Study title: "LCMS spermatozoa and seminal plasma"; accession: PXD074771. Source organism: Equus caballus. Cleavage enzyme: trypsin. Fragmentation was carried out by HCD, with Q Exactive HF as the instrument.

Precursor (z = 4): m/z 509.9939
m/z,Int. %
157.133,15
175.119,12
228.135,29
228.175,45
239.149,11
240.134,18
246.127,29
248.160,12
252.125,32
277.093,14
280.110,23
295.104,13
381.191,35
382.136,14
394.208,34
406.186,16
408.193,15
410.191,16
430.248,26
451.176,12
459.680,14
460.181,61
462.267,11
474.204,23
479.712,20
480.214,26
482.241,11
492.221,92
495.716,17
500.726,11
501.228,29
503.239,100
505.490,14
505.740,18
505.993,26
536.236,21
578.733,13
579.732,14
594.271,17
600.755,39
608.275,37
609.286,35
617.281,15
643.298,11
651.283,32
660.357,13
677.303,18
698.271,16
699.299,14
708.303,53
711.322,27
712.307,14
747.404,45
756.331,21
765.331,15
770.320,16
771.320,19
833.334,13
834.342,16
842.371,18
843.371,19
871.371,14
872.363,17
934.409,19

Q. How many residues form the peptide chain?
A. It has 17 residues.

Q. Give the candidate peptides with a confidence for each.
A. QKPGPEDTLHEQC[+57.0215]SPWK - 99%

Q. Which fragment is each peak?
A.
mz,ion
430.248,y3
677.303,y5
934.409,y7
536.236,y8++
643.298,y10++
765.331,y12++
842.371,y14++
594.271,y15+++
756.331,y12-H2O++
239.149,b2-H2O
240.134,b2-NH3
394.208,b4-NH3
608.275,b11-NH3++
505.490,parent-H2O++++
505.740,parent-NH3++++
505.993,parent-NH3++++ iso1

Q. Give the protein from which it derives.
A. Folate receptor alpha (FOLR3, F7DI80), residues 40 to 56.

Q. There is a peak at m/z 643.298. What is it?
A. The peak at m/z 643.298 belongs to y10++, i.e. the last 10 residues (TLHEQCSPWK), charge 2+.

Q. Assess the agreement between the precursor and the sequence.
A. From the calculated m/z, 509.9928, an error of +2.1 ppm follows.

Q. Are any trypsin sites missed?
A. No missed cleavages.